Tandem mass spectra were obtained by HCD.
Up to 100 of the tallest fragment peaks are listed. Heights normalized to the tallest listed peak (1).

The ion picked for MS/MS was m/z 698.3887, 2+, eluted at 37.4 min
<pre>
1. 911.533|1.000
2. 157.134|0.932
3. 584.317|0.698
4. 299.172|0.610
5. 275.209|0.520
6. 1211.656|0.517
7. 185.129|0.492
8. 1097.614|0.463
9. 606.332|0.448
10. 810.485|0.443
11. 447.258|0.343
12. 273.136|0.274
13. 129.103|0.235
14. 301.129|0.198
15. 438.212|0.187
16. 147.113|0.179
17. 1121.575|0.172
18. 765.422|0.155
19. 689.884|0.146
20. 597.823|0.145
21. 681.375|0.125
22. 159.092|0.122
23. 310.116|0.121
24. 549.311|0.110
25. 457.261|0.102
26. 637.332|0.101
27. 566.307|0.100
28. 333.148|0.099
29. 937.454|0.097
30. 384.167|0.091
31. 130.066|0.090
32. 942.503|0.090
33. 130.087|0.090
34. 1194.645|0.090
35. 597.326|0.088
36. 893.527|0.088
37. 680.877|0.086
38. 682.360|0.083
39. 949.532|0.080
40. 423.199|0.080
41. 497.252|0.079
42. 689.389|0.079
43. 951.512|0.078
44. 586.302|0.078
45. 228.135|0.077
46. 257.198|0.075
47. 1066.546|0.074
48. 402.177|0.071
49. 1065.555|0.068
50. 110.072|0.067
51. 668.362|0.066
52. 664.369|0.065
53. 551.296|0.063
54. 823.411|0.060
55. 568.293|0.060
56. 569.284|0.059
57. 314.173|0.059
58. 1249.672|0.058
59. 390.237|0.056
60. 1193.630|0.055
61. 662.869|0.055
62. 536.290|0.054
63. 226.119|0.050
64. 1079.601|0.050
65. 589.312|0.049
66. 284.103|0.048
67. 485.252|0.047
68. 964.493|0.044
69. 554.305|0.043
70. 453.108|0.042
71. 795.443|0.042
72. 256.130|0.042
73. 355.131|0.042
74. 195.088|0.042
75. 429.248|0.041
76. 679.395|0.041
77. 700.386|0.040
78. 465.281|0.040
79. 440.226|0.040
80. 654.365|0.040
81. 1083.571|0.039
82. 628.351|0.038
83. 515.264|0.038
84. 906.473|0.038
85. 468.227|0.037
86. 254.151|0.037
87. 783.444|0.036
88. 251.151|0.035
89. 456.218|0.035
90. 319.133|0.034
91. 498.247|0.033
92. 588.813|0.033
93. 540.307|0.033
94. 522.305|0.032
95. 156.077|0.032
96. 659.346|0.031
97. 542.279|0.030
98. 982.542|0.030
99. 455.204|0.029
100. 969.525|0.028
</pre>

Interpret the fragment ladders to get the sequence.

The neutral mass is 1394.763 Da for the 2+ precursor at m/z 698.3887.

In the y series, reading runs from the C-terminus and begins at water plus a proton (19.018):
y1 147.113: +128.095 = K
y2 275.209: +128.096 = K
y3 390.237: +115.028 = D
y4 447.258: +57.021 = G
y5 584.317: +137.059 = H
y7 810.485: +226.168 = tentatively L/I + L/I
y8 911.533: +101.048 = T
y9 1097.614: +186.081 = W
y10 1211.656: +114.042 = N
Gap from the last y ion to MH+: 184.11 = perhaps A + L/I (order unknown)

b series, N-terminal end first, starting from the mass of a proton (1.007):
b2 185.129: +184.122 = perhaps A + L/I (order unknown)
b3 299.172: +114.043 = N
b4 485.252: +186.080 = W
b5 586.302: +101.050 = T
b? 949.532: +363.230 = residues left unassigned
b? 1121.575: +172.043 = perhaps D + G (order unknown)
b? 1249.672: +128.097 = K
Step from the final b ion to the whole peptide (MH+ - H2O): 128.09 = K

Sequence with mass gaps: (184.122 Da)NWT(226.168 Da)HGDKK.

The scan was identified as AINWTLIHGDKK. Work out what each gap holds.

184.122 Da is AI, whose residues add up to 184.121.
226.168 Da is LI, whose residues add up to 226.168.
The peptide's calculated mass is 1394.767 Da.

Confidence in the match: 90%
Labelled peaks: imm(H) (110.072); y1-H2O (129.103); y1-NH3 (130.087); y1 (147.113); a2 (157.134); imm(W) (159.092); b2 (185.129); HG internal (195.088); IN internal (228.135); IH internal (251.151); y2-H2O (257.198); NW-CO internal (273.136); y2 (275.209); b3 (299.172); NW internal (301.129); HGD internal (310.116); NWT-H2O internal (384.167); y3 (390.237); NWT internal (402.177); IHGD internal (423.199); y4-H2O (429.248); HGDK internal (438.212); y4 (447.258); a4 (457.261); TLIH internal (465.281); b4-NH3 (468.227); b4 (485.252); INWT internal (515.264); y9-H2O^2+ (540.307); y9^2+ (549.311); y5-H2O (566.307); b5-H2O (568.293); y5 (584.317); b5 (586.302); y10-H2O^2+ (597.326); y10-NH3^2+ (597.823); y10^2+ (606.332); y11-NH3^2+ (654.365); y11^2+ (662.869); y6-H2O (679.395); b6-H2O (681.375); b6-NH3 (682.360); precursor-H2O^2+ (689.389); precursor-NH3^2+ (689.884); b7-NH3 (795.443); y7 (810.485); y8-H2O (893.527); y8 (911.533); b8 (949.532); y9-H2O (1079.601); y9 (1097.614); b10 (1121.575); y10 (1211.656); b11 (1249.672)